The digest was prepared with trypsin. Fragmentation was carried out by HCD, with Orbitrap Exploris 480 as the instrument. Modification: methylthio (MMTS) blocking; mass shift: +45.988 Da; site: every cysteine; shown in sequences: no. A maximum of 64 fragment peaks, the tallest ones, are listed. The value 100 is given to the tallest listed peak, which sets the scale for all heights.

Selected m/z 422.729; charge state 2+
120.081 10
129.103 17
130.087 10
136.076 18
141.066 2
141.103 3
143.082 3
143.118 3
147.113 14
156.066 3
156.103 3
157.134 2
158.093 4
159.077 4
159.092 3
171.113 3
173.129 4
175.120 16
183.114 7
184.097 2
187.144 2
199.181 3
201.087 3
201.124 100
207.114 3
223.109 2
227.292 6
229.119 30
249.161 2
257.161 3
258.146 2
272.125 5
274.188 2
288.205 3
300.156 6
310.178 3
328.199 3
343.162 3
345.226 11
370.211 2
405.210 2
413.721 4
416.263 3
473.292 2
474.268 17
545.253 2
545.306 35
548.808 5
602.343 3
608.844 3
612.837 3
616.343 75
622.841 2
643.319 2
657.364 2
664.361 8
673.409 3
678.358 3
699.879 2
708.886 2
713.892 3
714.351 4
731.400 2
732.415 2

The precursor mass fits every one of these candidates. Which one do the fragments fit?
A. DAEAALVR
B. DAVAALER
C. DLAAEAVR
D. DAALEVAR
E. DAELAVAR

Answer: C
Per candidate, the matched b and y ions number 2 for A, 1 for B, 8 for C, 3 for D and 3 for E.

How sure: confident
Marked peaks: int AA (143.082) | int AV-CO (143.118) | y1-NH3 (158.093) | int AV (171.113) | y1 (175.120) | int AE (201.087) | a2 (201.124) | b2 (229.119) | y2-NH3 (257.161) | int AAE (272.125) | y2 (274.188) | b3 (300.156) | y3-NH3 (328.199) | int AAEA (343.162) | y3 (345.226) | y4 (474.268) | y5 (545.306) | y6 (616.343)